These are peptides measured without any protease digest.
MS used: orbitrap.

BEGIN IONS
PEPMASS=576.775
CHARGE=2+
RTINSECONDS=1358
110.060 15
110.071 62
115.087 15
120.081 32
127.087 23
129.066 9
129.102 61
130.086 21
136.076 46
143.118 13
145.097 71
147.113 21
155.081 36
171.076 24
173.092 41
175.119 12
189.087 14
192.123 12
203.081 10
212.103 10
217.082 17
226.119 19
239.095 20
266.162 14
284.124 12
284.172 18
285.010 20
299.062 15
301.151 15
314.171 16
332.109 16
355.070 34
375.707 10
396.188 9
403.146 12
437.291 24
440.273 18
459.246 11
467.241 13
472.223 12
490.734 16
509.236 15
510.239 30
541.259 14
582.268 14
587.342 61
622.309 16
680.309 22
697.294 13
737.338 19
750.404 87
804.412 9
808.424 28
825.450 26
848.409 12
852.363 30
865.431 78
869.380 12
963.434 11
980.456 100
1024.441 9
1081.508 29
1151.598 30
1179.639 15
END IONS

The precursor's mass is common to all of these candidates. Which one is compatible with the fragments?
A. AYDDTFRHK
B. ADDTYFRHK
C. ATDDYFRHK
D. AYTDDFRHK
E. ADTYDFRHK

Candidate C.

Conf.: very strong
Fragment assignments: 147.113 -> y1; 284.172 -> y2; 440.273 -> y3; 587.342 -> y4; 750.404 -> y5; 375.707 -> y5^2+; 865.431 -> y6; 980.456 -> y7; 490.734 -> y7^2+; 1081.508 -> y8; 541.259 -> y8^2+; 173.092 -> b2; 403.146 -> b4; 869.380 -> b7; 129.102 -> y1-H2O; 130.086 -> y1-NH3; 266.162 -> y2-H2O; 848.409 -> y6-NH3; 963.434 -> y7-NH3; 155.081 -> b2-H2O; 145.097 -> a2; 189.087 -> TD-CO internal; 217.082 -> TD internal; 332.109 -> TDD internal; 467.241 -> YFR internal; 582.268 -> DYFR internal; 110.071 -> Imm-H; 120.081 -> Imm-F; 136.076 -> Imm-Y